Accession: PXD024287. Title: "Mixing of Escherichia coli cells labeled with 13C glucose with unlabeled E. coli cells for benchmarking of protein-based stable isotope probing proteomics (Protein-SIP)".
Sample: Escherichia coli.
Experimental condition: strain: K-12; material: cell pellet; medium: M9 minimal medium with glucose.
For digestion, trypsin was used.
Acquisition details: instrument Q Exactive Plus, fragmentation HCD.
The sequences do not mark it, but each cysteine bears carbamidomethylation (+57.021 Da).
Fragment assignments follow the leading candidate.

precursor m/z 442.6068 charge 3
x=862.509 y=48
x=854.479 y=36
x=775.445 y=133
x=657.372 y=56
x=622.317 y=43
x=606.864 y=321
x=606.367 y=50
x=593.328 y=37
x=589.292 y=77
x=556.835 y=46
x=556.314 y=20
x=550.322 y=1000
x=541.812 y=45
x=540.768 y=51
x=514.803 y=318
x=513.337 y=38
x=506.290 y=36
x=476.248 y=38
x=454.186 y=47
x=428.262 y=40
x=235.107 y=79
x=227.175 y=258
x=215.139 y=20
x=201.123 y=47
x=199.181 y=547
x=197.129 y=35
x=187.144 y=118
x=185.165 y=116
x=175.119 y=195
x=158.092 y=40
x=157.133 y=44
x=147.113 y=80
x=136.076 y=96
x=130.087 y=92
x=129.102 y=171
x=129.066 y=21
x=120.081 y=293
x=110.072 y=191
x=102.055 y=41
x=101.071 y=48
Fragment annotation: imm(F) = 120.08 | y1-NH3 = 158.09 | y1 = 175.12 | a2 = 199.18 | b2 = 227.18 | y9-NH3 2+ = 506.29 | y9 2+ = 514.80 | y10-NH3 2+ = 541.81 | y10 2+ = 550.32 | y11 2+ = 606.86 | y7 = 775.45
Peptide call: LLAPRPLFTAAR
Conf.: 90%
Other possibilities: none close
Mods: none | Calculated mass: 1324.7979 Da | Error: +0.5 ppm | Share of listed intensity explained: 64% | Backbone bonds with an ion: 5 of 11 | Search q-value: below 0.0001 | Protein: Protein TraV (traV, P41069) | Neutral mass: 1324.799 Da | Order taken from the database: P4-R5, P6-A11